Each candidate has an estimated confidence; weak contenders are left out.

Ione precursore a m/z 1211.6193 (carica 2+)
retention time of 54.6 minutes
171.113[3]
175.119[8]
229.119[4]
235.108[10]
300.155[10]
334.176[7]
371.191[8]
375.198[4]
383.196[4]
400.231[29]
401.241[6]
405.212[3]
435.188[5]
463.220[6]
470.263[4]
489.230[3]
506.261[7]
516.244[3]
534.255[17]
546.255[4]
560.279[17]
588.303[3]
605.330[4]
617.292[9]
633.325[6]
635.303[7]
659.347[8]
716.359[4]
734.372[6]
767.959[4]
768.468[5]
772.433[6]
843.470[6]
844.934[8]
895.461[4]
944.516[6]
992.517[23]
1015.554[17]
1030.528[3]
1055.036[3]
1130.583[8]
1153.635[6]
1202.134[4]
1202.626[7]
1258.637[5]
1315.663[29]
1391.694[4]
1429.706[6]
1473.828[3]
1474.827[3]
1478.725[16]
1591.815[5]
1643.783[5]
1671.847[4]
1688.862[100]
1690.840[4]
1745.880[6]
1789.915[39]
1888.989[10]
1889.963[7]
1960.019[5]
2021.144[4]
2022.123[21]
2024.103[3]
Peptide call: YAVEAVTPLYGQDATALVGQAER, probability 0.99
PTMs: none
Monoisotopic mass: 2421.2176 Da
Precursor error: +2.7 ppm
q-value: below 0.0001
Residues whose order the peaks leave open: Y1-A2, G19-Q20, A21-E22
Fragment ions: 175.119 y1; 375.198 y3; 560.279 y5; 659.347 y6; 772.433 y7; 843.470 y8; 1015.554 y10; 1130.583 y11; 1258.637 y12; 1315.663 y13; 1591.815 y15; 1688.862 y16; 844.934 y16(2+); 1789.915 y17; 895.461 y17(2+); 1888.989 y18; 1960.019 y19; 235.108 b2; 334.176 b3; 463.220 b4; 534.255 b5; 633.325 b6; 734.372 b7; 944.516 b9; 1478.725 b14; 1671.847 y16-NH3; 516.244 b5-H2O; 716.359 b7-H2O; 1745.880 b17-H2O; 506.261 a5; 605.330 a6; 1202.626 p-H2O(2+); 171.113 int AV; 229.119 int VE; 300.155 int AVE; 371.191 int AVEA

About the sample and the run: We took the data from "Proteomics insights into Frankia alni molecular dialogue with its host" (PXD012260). Organism of origin: Frankia alni ACN14a. Sample details: strain: ACN14a. Cleaved with trypsin. Data were collected on Q Exactive.